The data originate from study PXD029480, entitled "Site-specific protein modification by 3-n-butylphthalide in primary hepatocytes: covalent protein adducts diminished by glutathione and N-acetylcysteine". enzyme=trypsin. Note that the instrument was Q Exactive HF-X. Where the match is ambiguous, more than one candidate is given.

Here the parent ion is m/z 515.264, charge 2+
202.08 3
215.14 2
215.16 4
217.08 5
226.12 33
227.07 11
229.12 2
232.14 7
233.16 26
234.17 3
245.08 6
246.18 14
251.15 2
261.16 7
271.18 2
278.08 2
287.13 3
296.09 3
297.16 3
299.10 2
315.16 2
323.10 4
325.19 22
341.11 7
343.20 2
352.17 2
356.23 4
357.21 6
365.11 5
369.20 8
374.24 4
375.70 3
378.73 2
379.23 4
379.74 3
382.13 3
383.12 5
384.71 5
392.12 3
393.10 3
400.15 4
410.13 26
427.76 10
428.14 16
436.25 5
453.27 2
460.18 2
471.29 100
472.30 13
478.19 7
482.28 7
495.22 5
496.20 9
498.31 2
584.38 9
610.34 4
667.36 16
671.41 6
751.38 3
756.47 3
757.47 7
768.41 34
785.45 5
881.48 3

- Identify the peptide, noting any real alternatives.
  EDNSIPQVK (0.99)

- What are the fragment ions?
  246.18 [y2]; 374.24 [y3]; 471.29 [y4]; 584.38 [y5]; 671.41 [y6]; 785.45 [y7]; 245.08 [b2]; 356.23 [y3-H2O]; 357.21 [y3-NH3]; 768.41 [y7-NH3]; 384.71 [y7-NH3²⁺]; 227.07 [b2-H2O]; 341.11 [b3-H2O]; 428.14 [b4-H2O]; 217.08 [a2]; 226.12 [PQ internal]; 325.19 [PQV internal]

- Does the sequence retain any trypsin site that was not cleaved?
  Missed sites: 0.